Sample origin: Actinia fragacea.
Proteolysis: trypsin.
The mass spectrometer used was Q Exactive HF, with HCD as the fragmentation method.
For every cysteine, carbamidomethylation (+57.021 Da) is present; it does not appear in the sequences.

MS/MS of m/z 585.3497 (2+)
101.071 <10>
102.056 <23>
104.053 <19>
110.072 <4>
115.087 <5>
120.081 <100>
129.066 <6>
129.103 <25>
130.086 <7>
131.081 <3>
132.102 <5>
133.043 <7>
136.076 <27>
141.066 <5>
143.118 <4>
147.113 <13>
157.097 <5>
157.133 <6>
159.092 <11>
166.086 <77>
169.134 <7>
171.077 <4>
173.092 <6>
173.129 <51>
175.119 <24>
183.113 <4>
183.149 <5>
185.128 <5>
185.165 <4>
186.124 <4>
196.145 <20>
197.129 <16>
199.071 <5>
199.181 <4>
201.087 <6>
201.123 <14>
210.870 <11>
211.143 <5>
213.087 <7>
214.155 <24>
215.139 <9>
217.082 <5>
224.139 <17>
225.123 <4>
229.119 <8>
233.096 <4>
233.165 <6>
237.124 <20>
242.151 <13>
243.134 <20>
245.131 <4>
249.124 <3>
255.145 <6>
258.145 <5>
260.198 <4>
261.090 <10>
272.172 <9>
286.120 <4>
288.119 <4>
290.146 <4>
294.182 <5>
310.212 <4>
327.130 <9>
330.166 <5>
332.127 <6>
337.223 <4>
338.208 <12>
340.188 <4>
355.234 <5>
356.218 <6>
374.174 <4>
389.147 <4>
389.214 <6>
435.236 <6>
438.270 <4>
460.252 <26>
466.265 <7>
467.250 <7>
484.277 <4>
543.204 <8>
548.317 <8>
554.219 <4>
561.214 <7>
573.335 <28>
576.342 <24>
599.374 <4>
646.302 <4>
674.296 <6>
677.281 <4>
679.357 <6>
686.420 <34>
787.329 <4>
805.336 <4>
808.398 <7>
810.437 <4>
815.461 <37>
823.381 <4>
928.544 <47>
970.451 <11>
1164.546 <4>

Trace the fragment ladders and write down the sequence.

Converting the precursor at m/z 585.3497 (2+) to neutral mass gives 1168.685 Da.

Starting from water plus a proton (19.018), the y series reads from the C-terminus:
y1 175.119: +156.101 = R
y2 290.146: +115.027 = D
y3 389.214: +99.068 = V
y4 460.252: +71.038 = A
y5 573.335: +113.083 = L/I
y6 686.420: +113.085 = L/I
y7 815.461: +129.041 = E
y8 928.544: +113.083 = L/I
Step from the last y ion to MH+: 241.15 = maybe L/I + Q; order not shown

b ladder, read from the N-terminal end, beginning with a proton (1.007):
b2 242.151: +241.144 = maybe L/I + Q; order not shown
b3 355.234: +113.083 = L/I
b4 484.277: +129.043 = E

Putting the steps together: [gap 241.144]LELLAVDR. This is not a full sequence. Each L may be isoleucine.

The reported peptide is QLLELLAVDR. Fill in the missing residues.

QL accounts for the 241.144 gap (calc. 241.143).
Whole peptide: calculated 1168.682 Da, measured 1168.685.

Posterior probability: 0.99
Identified fragments:
928.544,y8
815.461,y7
686.420,y6
573.335,y5
460.252,y4
175.119,y1
214.155,a2
576.342,prec-H2O^2+
102.056,Imm-E
224.139,b2-H2O
242.151,b2
338.208,b3-NH3
101.071,a1
466.265,b4-H2O
467.250,b4-NH3
356.218,internal LLE
389.214,y3
355.234,b3
290.146,y2
337.223,b3-H2O
484.277,b4
225.123,b2-NH3